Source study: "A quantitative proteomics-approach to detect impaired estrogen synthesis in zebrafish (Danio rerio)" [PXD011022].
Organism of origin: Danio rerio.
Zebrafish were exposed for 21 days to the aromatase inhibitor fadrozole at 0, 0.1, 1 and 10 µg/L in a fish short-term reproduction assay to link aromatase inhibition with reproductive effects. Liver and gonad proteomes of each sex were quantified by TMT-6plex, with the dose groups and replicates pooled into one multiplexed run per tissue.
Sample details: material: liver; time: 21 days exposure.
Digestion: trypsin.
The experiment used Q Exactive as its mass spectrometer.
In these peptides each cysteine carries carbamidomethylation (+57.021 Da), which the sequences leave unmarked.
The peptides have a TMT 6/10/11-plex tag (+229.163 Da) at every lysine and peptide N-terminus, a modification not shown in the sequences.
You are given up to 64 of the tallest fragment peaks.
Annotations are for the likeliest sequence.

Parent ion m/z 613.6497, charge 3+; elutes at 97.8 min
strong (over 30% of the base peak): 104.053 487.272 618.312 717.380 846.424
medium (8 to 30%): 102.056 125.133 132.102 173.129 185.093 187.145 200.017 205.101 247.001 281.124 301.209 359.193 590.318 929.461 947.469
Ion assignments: 102.056 [Imm-E]; 104.053 [Imm-M]; 132.102 [y1+]; 301.209 [b1+]; 487.272 [b3+]; 590.318 [a4+]; 618.312 [b4+]; 717.380 [b5+]; 846.424 [b6+]; 929.461 [b7-H2O+]; 947.469 [b7+]
Peptide call: AGEMVETLTVGGTTMI 0.90
Monoisotopic mass: 1837.9368 Da; Error: -5.2 ppm; Bond coverage: 7 of 15; Termini: one end was not made by the enzyme